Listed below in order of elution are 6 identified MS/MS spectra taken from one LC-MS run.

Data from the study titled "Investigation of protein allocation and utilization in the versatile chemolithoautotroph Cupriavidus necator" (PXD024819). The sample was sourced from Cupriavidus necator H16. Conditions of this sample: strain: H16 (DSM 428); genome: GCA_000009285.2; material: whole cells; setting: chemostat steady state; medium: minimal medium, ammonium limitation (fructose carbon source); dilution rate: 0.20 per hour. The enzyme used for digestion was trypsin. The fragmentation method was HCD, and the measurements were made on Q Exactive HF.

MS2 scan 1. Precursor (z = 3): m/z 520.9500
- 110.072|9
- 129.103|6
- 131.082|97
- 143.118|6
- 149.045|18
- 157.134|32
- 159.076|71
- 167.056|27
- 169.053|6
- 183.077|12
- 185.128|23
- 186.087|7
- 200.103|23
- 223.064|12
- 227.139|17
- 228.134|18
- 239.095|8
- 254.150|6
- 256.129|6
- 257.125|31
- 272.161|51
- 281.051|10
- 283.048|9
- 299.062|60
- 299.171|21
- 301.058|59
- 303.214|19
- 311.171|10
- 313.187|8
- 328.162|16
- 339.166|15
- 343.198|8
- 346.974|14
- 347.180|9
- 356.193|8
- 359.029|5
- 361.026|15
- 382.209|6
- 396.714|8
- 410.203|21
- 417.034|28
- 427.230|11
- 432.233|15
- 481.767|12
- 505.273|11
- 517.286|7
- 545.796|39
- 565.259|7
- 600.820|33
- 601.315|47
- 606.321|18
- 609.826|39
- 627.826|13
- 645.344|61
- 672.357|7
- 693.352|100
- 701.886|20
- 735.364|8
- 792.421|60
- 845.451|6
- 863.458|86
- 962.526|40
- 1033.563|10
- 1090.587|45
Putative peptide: SALAQGAVAVSTSDRK [0.99]
Explained intensity: 73%; Precursor neutral mass: 1559.828 Da
Fragment ions:
- 110.072|9 ?
- 129.103|6 y1-H2O+
- 131.082|97 a2+
- 143.118|6 ?
- 149.045|18 ?
- 157.134|32 int. AL-CO
- 159.076|71 b2+
- 167.056|27 ?
- 169.053|6 ?
- 183.077|12 ?
- 185.128|23 int. AL
- 186.087|7 int. QG
- 200.103|23 int. AQ
- 223.064|12 ?
- 227.139|17 ?
- 228.134|18 int. GAV
- 239.095|8 ?
- 254.150|6 b3-H2O+
- 256.129|6 ?
- 257.125|31 int. AQG
- 272.161|51 b3+
- 281.051|10 ?
- 283.048|9 ?
- 299.062|60 ?
- 299.171|21 int. GAVA
- 301.058|59 ?
- 303.214|19 y2+
- 311.171|10 ?
- 313.187|8 int. LAQ
- 328.162|16 int. AQGA
- 339.166|15 ?
- 343.198|8 b4+
- 346.974|14 ?
- 347.180|9 y6++
- 356.193|8 int. QGAV
- 359.029|5 ?
- 361.026|15 ?
- 382.209|6 ?
- 396.714|8 y7++
- 410.203|21 ?
- 417.034|28 ?
- 427.230|11 ?
- 432.233|15 y8++
- 481.767|12 y9++
- 505.273|11 y4+
- 517.286|7 y10++
- 545.796|39 y11++
- 565.259|7 ?
- 600.820|33 y12-H2O++
- 601.315|47 y12-NH3++
- 606.321|18 y5+
- 609.826|39 y12++
- 627.826|13 ?
- 645.344|61 y13++
- 672.357|7 ?
- 693.352|100 y6+
- 701.886|20 y14++
- 735.364|8 ?
- 792.421|60 y7+
- 845.451|6 y8-H2O+
- 863.458|86 y8+
- 962.526|40 y9+
- 1033.563|10 y10+
- 1090.587|45 y11+

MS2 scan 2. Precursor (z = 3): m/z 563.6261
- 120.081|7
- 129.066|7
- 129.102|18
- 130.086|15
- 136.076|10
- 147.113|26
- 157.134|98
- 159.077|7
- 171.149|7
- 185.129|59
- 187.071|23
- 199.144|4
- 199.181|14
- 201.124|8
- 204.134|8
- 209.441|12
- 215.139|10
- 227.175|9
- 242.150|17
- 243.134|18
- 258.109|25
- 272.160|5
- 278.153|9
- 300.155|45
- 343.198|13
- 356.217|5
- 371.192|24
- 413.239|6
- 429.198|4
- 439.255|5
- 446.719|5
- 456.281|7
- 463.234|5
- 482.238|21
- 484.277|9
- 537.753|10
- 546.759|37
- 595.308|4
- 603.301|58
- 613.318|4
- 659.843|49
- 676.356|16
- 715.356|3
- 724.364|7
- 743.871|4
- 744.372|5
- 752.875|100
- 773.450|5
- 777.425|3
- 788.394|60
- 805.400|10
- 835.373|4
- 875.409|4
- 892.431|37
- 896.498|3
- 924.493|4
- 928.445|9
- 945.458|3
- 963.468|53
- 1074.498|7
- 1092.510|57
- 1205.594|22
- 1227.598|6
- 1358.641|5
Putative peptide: LAGELLEASEGRGGAMK [0.99]
Explained intensity: 90%; Precursor neutral mass: 1687.856 Da
Fragment ions:
- 120.081|7 ?
- 129.066|7 int. AG
- 129.102|18 y1-H2O+
- 130.086|15 y1-NH3+
- 136.076|10 ?
- 147.113|26 y1+
- 157.134|98 a2+
- 159.077|7 int. AS
- 171.149|7 ?
- 185.129|59 b2+
- 187.071|23 int. GE
- 199.144|4 ?
- 199.181|14 int. LL-CO
- 201.124|8 ?
- 204.134|8 ?
- 209.441|12 ?
- 215.139|10 int. EL-CO
- 227.175|9 int. LL
- 242.150|17 b3+
- 243.134|18 int. EL
- 258.109|25 int. AGE
- 272.160|5 ?
- 278.153|9 y2+
- 300.155|45 int. GEL
- 343.198|13 a4+
- 356.217|5 int. ELL
- 371.192|24 b4+
- 413.239|6 int. GELL
- 429.198|4 ?
- 439.255|5 ?
- 446.719|5 y9++
- 456.281|7 a5+
- 463.234|5 y5+
- 482.238|21 y10++
- 484.277|9 b5+
- 537.753|10 y11-H2O++
- 546.759|37 y11++
- 595.308|4 ?
- 603.301|58 y12++
- 613.318|4 ?
- 659.843|49 y13++
- 676.356|16 y7+
- 715.356|3 y14-H2O++
- 724.364|7 y14++
- 743.871|4 y15-H2O++
- 744.372|5 y15-H2O++ M+1
- 752.875|100 y15++
- 773.450|5 ?
- 777.425|3 ?
- 788.394|60 y16++
- 805.400|10 y8+
- 835.373|4 ?
- 875.409|4 y9-NH3+
- 892.431|37 y9+
- 896.498|3 ?
- 924.493|4 ?
- 928.445|9 ?
- 945.458|3 y10-H2O+
- 963.468|53 y10+
- 1074.498|7 y11-H2O+
- 1092.510|57 y11+
- 1205.594|22 y12+
- 1227.598|6 ?
- 1358.641|5 ?

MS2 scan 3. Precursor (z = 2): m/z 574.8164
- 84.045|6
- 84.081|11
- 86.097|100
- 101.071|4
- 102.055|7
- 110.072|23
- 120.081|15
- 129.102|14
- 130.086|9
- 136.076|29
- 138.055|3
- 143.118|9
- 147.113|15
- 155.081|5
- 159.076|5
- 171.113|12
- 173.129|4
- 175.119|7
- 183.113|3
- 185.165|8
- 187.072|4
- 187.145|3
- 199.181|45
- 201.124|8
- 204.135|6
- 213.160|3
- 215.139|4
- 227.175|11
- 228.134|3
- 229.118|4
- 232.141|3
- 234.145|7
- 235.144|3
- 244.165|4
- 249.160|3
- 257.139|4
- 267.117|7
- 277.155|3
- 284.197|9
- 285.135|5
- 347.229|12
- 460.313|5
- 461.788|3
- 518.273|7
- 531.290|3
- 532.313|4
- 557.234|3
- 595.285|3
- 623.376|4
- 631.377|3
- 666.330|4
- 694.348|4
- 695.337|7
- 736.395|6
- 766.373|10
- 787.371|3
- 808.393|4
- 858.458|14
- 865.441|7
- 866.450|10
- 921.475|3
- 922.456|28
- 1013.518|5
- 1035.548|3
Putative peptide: LLGEM[Oxidation]EITVK [0.99]
Explained intensity: 62%; Precursor neutral mass: 1147.618 Da
Fragment ions:
- 84.045|6 immonium E-H2O
- 84.081|11 immonium K-NH3
- 86.097|100 immonium L/I
- 101.071|4 ?
- 102.055|7 immonium E
- 110.072|23 ?
- 120.081|15 ?
- 129.102|14 y1-H2O+
- 130.086|9 y1-NH3+
- 136.076|29 ?
- 138.055|3 ?
- 143.118|9 int. LG-CO
- 147.113|15 y1+
- 155.081|5 ?
- 159.076|5 int. GE-CO
- 171.113|12 int. LG
- 173.129|4 int. TV-CO
- 175.119|7 ?
- 183.113|3 int. TV-H2O
- 185.165|8 ?
- 187.072|4 int. GE
- 187.145|3 int. IT-CO
- 199.181|45 a2+
- 201.124|8 int. TV
- 204.135|6 ?
- 213.160|3 ?
- 215.139|4 int. IT
- 227.175|11 b2+
- 228.134|3 ?
- 229.118|4 ?
- 232.141|3 ?
- 234.145|7 ?
- 235.144|3 ?
- 244.165|4 ?
- 249.160|3 ?
- 257.139|4 ?
- 267.117|7 ?
- 277.155|3 ?
- 284.197|9 b3+
- 285.135|5 ?
- 347.229|12 y3+
- 460.313|5 y4+
- 461.788|3 ?
- 518.273|7 y9++
- 531.290|3 ?
- 532.313|4 ?
- 557.234|3 ?
- 595.285|3 ?
- 623.376|4 ?
- 631.377|3 ?
- 666.330|4 ?
- 694.348|4 ?
- 695.337|7 ?
- 736.395|6 y6+
- 766.373|10 ?
- 787.371|3 ?
- 808.393|4 ?
- 858.458|14 y8-CH4SO+
- 865.441|7 y7+
- 866.450|10 ?
- 921.475|3 ?
- 922.456|28 y8+
- 1013.518|5 ?
- 1035.548|3 y9+

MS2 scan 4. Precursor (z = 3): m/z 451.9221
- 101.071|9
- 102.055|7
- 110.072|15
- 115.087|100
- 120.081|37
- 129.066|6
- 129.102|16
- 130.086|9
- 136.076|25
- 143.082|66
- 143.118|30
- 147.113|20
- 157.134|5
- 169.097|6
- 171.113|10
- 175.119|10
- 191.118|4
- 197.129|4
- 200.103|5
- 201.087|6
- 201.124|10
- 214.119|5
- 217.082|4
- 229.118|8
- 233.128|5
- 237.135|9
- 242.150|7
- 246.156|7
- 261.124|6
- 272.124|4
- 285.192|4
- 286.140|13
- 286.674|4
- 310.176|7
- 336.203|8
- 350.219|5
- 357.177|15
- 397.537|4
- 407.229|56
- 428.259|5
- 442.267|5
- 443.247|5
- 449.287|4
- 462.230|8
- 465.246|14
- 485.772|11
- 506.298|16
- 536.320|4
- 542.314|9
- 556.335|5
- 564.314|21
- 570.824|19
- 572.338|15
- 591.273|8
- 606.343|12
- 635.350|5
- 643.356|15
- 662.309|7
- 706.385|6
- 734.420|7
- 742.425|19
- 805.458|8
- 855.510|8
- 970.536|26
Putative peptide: AAAGIDIVHVPYK [0.99]
Explained intensity: 75%; Precursor neutral mass: 1352.744 Da
Fragment ions:
- 101.071|9 int. AG-CO
- 102.055|7 ?
- 110.072|15 immonium H
- 115.087|100 a2+
- 120.081|37 ?
- 129.066|6 int. AG
- 129.102|16 y1-H2O+
- 130.086|9 y1-NH3+
- 136.076|25 immonium Y
- 143.082|66 b2+
- 143.118|30 int. GI-CO
- 147.113|20 y1+
- 157.134|5 ?
- 169.097|6 ?
- 171.113|10 int. GI
- 175.119|10 ?
- 191.118|4 ?
- 197.129|4 int. VP
- 200.103|5 int. AAG
- 201.087|6 ?
- 201.124|10 int. ID-CO
- 214.119|5 b3+
- 217.082|4 ?
- 229.118|8 int. ID
- 233.128|5 int. PY-CO
- 237.135|9 int. VH
- 242.150|7 int. AGI
- 246.156|7 ?
- 261.124|6 int. PY
- 272.124|4 ?
- 285.192|4 ?
- 286.140|13 int. GID
- 286.674|4 ?
- 310.176|7 y2+
- 336.203|8 int. VHV
- 350.219|5 int. IVH
- 357.177|15 int. AGID
- 397.537|4 ?
- 407.229|56 y3+
- 428.259|5 y7++
- 442.267|5 ?
- 443.247|5 ?
- 449.287|4 int. IVHV
- 462.230|8 ?
- 465.246|14 int. DIVH
- 485.772|11 y8++
- 506.298|16 y4+
- 536.320|4 ?
- 542.314|9 y9++
- 556.335|5 ?
- 564.314|21 ?
- 570.824|19 y10++
- 572.338|15 ?
- 591.273|8 ?
- 606.343|12 y11++
- 635.350|5 ?
- 643.356|15 y5+
- 662.309|7 ?
- 706.385|6 ?
- 734.420|7 ?
- 742.425|19 y6+
- 805.458|8 ?
- 855.510|8 y7+
- 970.536|26 y8+

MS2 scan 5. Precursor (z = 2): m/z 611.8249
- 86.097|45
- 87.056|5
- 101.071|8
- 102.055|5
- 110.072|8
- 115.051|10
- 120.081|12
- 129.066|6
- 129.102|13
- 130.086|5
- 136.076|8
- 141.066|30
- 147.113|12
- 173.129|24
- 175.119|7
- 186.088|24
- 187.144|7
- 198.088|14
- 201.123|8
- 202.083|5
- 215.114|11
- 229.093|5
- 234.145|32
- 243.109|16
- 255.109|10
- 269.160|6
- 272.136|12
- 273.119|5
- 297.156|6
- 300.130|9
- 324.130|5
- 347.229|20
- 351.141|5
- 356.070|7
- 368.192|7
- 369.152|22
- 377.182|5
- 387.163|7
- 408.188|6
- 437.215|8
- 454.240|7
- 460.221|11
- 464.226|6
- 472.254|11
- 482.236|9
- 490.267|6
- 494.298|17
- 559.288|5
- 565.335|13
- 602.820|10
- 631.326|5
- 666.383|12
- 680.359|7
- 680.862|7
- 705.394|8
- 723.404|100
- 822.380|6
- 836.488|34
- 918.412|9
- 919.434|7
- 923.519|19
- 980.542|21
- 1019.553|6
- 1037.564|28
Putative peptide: GGAGGSIGTAFLSK [0.99]
Explained intensity: 72%; Precursor neutral mass: 1221.635 Da
Fragment ions:
- 86.097|45 immonium L/I
- 87.056|5 a2+
- 101.071|8 int. GA-CO
- 102.055|5 ?
- 110.072|8 ?
- 115.051|10 b2+
- 120.081|12 immonium F
- 129.066|6 int. GA
- 129.102|13 y1-H2O+
- 130.086|5 y1-NH3+
- 136.076|8 ?
- 141.066|30 ?
- 147.113|12 y1+
- 173.129|24 int. SI-CO
- 175.119|7 ?
- 186.088|24 b3+
- 187.144|7 ?
- 198.088|14 ?
- 201.123|8 int. SI
- 202.083|5 int. GGS
- 215.114|11 a4+
- 229.093|5 ?
- 234.145|32 y2+
- 243.109|16 b4+
- 255.109|10 ?
- 269.160|6 ?
- 272.136|12 a5+
- 273.119|5 int. AGGS
- 297.156|6 ?
- 300.130|9 b5+
- 324.130|5 ?
- 347.229|20 y3+
- 351.141|5 ?
- 356.070|7 ?
- 368.192|7 ?
- 369.152|22 b6-H2O+
- 377.182|5 int. GTAF
- 387.163|7 b6+
- 408.188|6 ?
- 437.215|8 ?
- 454.240|7 ?
- 460.221|11 ?
- 464.226|6 ?
- 472.254|11 ?
- 482.236|9 b7-H2O+
- 490.267|6 ?
- 494.298|17 y4+
- 559.288|5 ?
- 565.335|13 y5+
- 602.820|10 parent-H2O++
- 631.326|5 ?
- 666.383|12 y6+
- 680.359|7 ?
- 680.862|7 ?
- 705.394|8 y7-H2O+
- 723.404|100 y7+
- 822.380|6 ?
- 836.488|34 y8+
- 918.412|9 ?
- 919.434|7 ?
- 923.519|19 y9+
- 980.542|21 y10+
- 1019.553|6 y11-H2O+
- 1037.564|28 y11+

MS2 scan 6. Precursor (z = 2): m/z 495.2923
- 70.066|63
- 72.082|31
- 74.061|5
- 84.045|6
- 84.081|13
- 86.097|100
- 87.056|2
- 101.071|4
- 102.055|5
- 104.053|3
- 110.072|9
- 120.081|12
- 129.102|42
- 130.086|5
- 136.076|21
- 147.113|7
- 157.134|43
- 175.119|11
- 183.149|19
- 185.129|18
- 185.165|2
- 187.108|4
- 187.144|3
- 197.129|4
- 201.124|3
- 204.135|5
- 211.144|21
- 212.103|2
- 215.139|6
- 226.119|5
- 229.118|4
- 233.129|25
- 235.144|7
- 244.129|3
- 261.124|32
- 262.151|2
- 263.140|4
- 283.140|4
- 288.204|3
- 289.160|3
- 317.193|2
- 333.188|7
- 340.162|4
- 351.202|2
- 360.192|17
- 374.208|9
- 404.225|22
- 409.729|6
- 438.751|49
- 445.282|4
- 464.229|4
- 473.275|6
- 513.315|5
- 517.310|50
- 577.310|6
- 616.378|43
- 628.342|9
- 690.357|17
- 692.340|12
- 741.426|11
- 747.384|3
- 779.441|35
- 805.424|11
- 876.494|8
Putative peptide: LPYVLAASR [0.99]
Explained intensity: 72%; Precursor neutral mass: 988.570 Da
Fragment ions:
- 70.066|63 immonium P
- 72.082|31 immonium V
- 74.061|5 ?
- 84.045|6 ?
- 84.081|13 ?
- 86.097|100 immonium L/I
- 87.056|2 ?
- 101.071|4 ?
- 102.055|5 ?
- 104.053|3 ?
- 110.072|9 ?
- 120.081|12 ?
- 129.102|42 ?
- 130.086|5 ?
- 136.076|21 immonium Y
- 147.113|7 ?
- 157.134|43 int. LA-CO
- 175.119|11 y1+
- 183.149|19 a2+
- 185.129|18 int. LA
- 185.165|2 ?
- 187.108|4 ?
- 187.144|3 ?
- 197.129|4 ?
- 201.124|3 ?
- 204.135|5 ?
- 211.144|21 b2+
- 212.103|2 ?
- 215.139|6 ?
- 226.119|5 ?
- 229.118|4 ?
- 233.129|25 int. PY-CO
- 235.144|7 int. YV-CO
- 244.129|3 ?
- 261.124|32 int. PY
- 262.151|2 y2+
- 263.140|4 int. YV
- 283.140|4 ?
- 288.204|3 ?
- 289.160|3 ?
- 317.193|2 ?
- 333.188|7 y3+
- 340.162|4 ?
- 351.202|2 ?
- 360.192|17 int. PYV
- 374.208|9 b3+
- 404.225|22 y4+
- 409.729|6 ?
- 438.751|49 y8++
- 445.282|4 a4+
- 464.229|4 ?
- 473.275|6 b4+
- 513.315|5 ?
- 517.310|50 y5+
- 577.310|6 ?
- 616.378|43 y6+
- 628.342|9 ?
- 690.357|17 ?
- 692.340|12 ?
- 741.426|11 ?
- 747.384|3 ?
- 779.441|35 y7+
- 805.424|11 ?
- 876.494|8 y8+